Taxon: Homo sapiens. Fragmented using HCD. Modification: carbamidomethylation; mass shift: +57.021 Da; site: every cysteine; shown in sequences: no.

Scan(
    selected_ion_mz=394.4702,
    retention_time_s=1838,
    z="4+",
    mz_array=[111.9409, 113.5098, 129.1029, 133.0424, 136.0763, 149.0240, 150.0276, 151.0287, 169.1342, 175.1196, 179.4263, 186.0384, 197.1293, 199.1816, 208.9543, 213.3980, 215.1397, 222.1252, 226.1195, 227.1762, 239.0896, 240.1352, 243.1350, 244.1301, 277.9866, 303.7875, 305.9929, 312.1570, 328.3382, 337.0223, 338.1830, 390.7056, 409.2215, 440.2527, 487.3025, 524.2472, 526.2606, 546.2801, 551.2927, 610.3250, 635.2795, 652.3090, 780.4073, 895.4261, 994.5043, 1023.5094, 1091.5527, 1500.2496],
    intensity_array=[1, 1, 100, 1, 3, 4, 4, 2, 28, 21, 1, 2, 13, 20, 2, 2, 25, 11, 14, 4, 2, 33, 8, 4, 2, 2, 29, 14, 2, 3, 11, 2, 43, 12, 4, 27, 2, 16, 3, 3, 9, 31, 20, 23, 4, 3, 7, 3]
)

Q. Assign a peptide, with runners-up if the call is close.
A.
1. ILEKPVDKQDAYR (99%)

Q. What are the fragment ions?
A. 175.1196 is y1 | 338.1830 is y2 | 409.2215 is y3 | 524.2472 is y4 | 652.3090 is y5 | 780.4073 is y6 | 390.7056 is y6^2 | 895.4261 is y7 | 994.5043 is y8 | 1091.5527 is y9 | 546.2801 is y9^2 | 610.3250 is y10^2 | 227.1762 is b2 | 635.2795 is y5-NH3 | 199.1816 is a2 | 169.1342 is internal-PV-CO | 197.1293 is internal-PV | 215.1397 is internal-LE-CO | 243.1350 is internal-LE | 244.1301 is internal-DK | 312.1570 is internal-PVD | 440.2527 is internal-KPVD | 136.0763 is Imm-Y

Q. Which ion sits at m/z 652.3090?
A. The signal at m/z 652.3090 is annotated y5: the last 5 residues (QDAYR), charge 1+.